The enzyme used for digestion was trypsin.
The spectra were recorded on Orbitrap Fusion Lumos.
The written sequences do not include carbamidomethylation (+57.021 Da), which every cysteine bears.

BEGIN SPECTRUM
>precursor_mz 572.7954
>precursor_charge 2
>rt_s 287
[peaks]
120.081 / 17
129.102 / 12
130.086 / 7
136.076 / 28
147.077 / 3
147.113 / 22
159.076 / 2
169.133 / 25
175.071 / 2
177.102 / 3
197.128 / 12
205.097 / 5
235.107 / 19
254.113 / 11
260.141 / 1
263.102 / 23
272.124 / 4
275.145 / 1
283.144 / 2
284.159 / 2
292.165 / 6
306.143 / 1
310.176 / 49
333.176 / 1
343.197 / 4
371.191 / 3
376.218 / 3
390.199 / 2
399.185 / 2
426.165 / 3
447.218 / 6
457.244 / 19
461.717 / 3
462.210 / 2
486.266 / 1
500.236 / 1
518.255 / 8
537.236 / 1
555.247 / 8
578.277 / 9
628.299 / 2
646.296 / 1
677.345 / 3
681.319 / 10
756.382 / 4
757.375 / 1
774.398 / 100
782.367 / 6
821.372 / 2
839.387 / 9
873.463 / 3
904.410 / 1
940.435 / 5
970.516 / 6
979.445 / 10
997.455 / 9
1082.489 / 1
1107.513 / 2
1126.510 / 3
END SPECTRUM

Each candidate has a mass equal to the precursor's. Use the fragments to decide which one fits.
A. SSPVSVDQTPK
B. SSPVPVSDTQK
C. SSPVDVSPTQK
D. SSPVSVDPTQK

Option B. Matched b and y ions stand at 7 for A, 10 for B, 8 for C and 8 for D.

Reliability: 0.99
Peak labels: 147.11 y1+; 376.22 y3+; 578.28 y5+; 677.35 y6+; 774.40 y7+; 873.46 y8+; 970.52 y9+; 175.07 b2+; 272.12 b3+; 371.19 b4+; 129.10 y1-H2O+; 130.09 y1-NH3+; 756.38 y7-H2O+; 757.38 y7-NH3+; 254.11 b3-H2O+; 147.08 a2+; 343.20 a4+; 284.16 int(SPV); 399.19 int(PVSD); 500.24 int(PVSDT)